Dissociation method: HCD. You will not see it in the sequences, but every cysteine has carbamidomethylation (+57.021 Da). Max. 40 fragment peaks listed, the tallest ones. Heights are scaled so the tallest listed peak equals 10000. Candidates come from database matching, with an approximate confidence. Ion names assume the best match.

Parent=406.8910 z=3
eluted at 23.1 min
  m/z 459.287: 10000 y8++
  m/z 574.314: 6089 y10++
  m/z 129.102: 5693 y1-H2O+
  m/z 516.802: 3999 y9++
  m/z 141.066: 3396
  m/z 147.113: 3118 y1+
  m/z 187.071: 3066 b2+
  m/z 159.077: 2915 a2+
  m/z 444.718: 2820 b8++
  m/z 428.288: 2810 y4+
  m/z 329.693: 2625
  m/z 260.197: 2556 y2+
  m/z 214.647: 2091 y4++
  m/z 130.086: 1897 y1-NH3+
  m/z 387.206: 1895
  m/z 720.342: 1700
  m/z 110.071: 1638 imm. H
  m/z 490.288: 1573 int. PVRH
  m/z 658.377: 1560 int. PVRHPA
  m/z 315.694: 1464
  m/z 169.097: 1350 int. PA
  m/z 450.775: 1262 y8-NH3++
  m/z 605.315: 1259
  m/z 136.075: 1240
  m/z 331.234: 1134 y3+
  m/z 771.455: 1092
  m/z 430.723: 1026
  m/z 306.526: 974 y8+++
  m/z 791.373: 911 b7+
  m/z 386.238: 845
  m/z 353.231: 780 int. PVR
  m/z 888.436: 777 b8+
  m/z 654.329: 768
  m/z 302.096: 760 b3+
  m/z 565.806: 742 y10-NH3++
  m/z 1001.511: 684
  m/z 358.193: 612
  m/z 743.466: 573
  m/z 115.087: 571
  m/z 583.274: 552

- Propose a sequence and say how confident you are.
  ADDPVRHPALK
Assignment confidence: 0.99
Competing matches: none close